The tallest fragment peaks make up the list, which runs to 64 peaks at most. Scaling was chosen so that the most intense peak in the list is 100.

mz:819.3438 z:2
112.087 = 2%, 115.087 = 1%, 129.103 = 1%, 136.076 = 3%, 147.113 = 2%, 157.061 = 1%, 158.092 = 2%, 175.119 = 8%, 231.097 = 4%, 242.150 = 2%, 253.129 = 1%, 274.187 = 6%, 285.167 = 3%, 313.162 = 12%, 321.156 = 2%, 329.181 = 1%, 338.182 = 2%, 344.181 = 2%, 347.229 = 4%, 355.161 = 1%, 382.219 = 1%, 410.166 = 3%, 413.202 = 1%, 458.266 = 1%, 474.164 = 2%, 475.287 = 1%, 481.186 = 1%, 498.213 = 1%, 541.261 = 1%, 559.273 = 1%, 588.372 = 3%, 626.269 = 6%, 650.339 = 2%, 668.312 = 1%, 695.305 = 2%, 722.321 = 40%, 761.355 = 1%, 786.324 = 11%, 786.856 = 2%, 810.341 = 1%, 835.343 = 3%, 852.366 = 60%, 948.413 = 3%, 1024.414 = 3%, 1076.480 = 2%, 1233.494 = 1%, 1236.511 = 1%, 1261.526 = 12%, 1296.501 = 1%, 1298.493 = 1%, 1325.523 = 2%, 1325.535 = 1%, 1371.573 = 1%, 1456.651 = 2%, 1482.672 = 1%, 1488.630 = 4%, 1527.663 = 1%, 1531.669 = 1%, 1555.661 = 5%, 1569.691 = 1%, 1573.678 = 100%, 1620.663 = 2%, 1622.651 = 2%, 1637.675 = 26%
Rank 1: [+27.9949]-QRPGM[+15.9949]GDPEQC[+57.0215]YR
Confidence in the match: likely
Other contenders: [+27.9949]-QRP[+15.9949]GMGDPEQC[+57.0215]YR (unlikely)
Peak labels, taking the likeliest candidate: 175.119 y1+, 338.182 y2+, 498.213 y3+, 626.269 y4+, 852.366 y6+, 1024.414 y8+, 1325.523 y11+, 157.061 b1+, 313.162 b2+, 786.324 b7+, 158.092 y1-NH3+, 321.156 y2-NH3+, 481.186 y3-NH3+, 835.343 y6-NH3+, 1261.526 y11-CH4SO+, 722.321 b7-CH4SO+, 948.413 b9-CH4SO+, 1076.480 b10-CH4SO+, 1236.511 b11-CH4SO+, 285.167 a2+, 382.219 a3+, 810.341 prec-H2O++, 1637.675 prec+, 355.161 internal-PEQ, 474.164 internal-PGM[+15.9949]GD, 112.087 Imm-R-NH3, 136.076 Imm-Y

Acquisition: The study's record names Spodoptera frugiperda and Trichoplusia ni. Experimental condition: strain: Sf21; material: cells; extract: tryptic peptides, high pH reversed-phase prefractionated; method: MaxQuant Andromeda peak list, HCD FTMS. The protease used was trypsin. Peaks come from MaxQuant's processed lists, in which most multiply charged fragments are given as 1+.